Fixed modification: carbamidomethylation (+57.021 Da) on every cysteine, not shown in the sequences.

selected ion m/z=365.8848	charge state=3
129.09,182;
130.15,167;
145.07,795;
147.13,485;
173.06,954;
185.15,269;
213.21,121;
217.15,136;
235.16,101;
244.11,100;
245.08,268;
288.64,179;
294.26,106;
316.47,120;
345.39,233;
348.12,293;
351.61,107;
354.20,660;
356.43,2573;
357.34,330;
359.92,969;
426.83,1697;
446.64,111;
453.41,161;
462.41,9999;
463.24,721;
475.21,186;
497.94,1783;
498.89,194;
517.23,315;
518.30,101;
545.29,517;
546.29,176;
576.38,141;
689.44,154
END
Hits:
#1 TAAYITSIKK (confidence 0.99)
Theoretical neutral mass: 1094.6336 Da
Error: -0.9 ppm
Measured neutral mass: 1094.633 Da
Order taken from the database: I5-K9
Labelled peaks: 462.41: y8^2, 497.94: y9^2, 426.83: y7^2, 359.92: parent-H2O^3, 173.06: b2, 145.07: a2, 147.13: y1, 345.39: y6^2

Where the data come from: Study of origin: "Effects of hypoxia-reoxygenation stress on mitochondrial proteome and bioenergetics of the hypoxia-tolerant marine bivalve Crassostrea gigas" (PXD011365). The biological source of the sample is Magallana gigas. Sample conditions: material: gill mitochondria; extract: phosphoprotein-enriched mitochondrial proteins. Digestion of the proteins employed trypsin. The fragment scans are low resolution (about ±0.5 m/z).